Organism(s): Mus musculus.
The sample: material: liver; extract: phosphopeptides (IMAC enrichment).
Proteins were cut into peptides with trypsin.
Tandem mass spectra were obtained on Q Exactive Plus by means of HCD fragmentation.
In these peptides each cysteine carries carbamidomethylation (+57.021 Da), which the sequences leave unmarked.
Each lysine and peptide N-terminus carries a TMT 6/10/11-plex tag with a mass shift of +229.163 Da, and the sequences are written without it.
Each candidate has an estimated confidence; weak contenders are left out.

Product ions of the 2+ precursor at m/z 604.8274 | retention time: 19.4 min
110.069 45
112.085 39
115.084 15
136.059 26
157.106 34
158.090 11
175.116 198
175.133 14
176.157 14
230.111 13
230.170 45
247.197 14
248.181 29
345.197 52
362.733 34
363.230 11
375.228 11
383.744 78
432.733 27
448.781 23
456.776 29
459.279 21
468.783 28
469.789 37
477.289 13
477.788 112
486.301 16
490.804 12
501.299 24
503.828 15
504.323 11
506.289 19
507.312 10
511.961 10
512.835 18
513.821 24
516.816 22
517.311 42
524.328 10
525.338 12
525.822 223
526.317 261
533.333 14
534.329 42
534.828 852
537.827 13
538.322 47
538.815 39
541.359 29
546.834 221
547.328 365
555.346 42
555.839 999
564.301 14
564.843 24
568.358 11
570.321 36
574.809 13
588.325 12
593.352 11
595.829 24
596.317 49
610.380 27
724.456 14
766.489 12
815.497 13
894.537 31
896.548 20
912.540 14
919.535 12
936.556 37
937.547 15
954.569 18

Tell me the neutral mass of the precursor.
1207.640 Da. Working: subtract the proton mass 1.00728 from the m/z, then multiply by 2.

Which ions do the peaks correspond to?
cleaved tag = 230.170; b1 = 345.197; y6-H3PO4 2+ = 383.744; y6 2+ = 432.733; b6-H3PO4 2+ = 468.783; b2 = 501.299; y4-NH3 = 524.328; y4 = 541.359; precursor-H3PO4 2+ = 555.839; b3-H3PO4 = 570.321; precursor-H2O 2+ = 595.829; precursor-NH3 2+ = 596.317; y5-H3PO4 = 610.380; y6-H3PO4 = 766.489; b6-H3PO4 = 936.556

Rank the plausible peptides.
DRS(+79.97)PLRR (confidence 95%)

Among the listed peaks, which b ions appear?
b1 and b2.